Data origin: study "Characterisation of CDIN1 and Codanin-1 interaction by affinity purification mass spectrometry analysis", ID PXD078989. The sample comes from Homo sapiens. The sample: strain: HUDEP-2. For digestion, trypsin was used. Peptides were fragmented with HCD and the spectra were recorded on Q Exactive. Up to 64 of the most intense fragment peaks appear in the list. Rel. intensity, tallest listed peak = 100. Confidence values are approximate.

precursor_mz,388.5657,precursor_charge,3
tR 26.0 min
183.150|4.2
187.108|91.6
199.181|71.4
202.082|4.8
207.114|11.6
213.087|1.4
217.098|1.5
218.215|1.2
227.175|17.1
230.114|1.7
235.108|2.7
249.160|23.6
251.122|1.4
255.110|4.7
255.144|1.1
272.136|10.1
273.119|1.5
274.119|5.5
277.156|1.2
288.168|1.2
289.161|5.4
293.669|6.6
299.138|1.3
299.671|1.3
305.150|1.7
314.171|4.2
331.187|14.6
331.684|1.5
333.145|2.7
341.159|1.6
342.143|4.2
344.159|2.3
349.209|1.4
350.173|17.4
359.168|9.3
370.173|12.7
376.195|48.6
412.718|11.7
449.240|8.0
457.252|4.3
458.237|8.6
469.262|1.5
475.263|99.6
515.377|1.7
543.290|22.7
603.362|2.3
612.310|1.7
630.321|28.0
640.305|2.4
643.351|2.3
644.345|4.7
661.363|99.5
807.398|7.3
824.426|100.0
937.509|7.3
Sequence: LLIYK(+58.01)VSNR (75%)
Fragment ions: y(2) at 289.161 | y(3) at 376.195 | y(4) at 475.263 | y(5) at 661.363 | y(5)(2+) at 331.187 | y(6) at 824.426 | y(6)(2+) at 412.718 | y(7) at 937.509 | y(7)(2+) at 469.262 | b(2) at 227.175 | y(2)-NH3 at 272.136 | y(3)-NH3 at 359.168 | y(4)-H2O at 457.252 | y(4)-NH3 at 458.237 | y(5)-H2O at 643.351 | y(5)-NH3 at 644.345 | y(6)-NH3 at 807.398 | a(2) at 199.181 | internal VS at 187.108 | internal SN at 202.082 | internal IY-CO at 249.160 | internal IY at 277.156 | internal YK(+58.01) at 350.173 | internal YK(+58.01)V at 449.240